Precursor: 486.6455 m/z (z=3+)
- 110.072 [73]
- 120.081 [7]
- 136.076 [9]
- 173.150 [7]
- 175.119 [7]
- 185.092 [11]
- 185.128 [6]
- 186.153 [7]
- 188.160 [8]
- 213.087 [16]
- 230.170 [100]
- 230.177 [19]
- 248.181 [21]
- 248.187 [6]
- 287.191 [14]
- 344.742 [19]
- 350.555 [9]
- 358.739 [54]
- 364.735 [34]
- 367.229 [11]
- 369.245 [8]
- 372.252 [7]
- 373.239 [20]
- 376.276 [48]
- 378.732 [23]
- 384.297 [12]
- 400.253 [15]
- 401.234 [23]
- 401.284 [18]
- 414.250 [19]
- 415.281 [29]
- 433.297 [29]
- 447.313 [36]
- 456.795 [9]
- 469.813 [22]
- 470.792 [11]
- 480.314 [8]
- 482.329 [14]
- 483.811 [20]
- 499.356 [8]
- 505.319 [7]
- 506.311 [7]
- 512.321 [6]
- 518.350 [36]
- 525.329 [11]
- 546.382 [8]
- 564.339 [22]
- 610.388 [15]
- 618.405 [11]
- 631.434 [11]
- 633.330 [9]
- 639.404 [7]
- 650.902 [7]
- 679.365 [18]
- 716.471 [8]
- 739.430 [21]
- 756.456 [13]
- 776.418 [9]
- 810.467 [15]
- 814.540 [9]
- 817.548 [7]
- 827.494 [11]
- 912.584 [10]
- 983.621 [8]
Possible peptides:
  [+229.1629]-RLQEALAAK[+229.1629]	0.99
Calculated monoisotopic mass: 1456.9131 Da
Precursor error: +1.0 ppm
Cleavages seen: 6 of 8
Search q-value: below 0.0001
Source protein: Golgin subfamily A member 3 (GOLGA3, Q08378)
Position in protein: 1009-1017
Measured neutral mass: 1456.915 Da
Residues whose order the peaks leave open: R1-L2, Q3-E4
Assignments: tag ion at 230.170; y1 at 376.276; y2 at 447.313; y3 at 518.350; b4++ at 378.732; b4-NH3 at 739.430; b5++ at 414.250; b5-NH3 at 810.467; b3-NH3 at 610.388; b2-NH3 at 482.329; b4 at 756.456; b6++ at 470.792; y4 at 631.434; b5 at 827.494; b2 at 499.356; b7++ at 506.311

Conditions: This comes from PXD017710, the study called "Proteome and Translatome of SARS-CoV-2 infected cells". The sample under study is from Homo sapiens. The protease here was trypsin. Peptides were fragmented with HCD and the spectra were recorded on Q Exactive HF.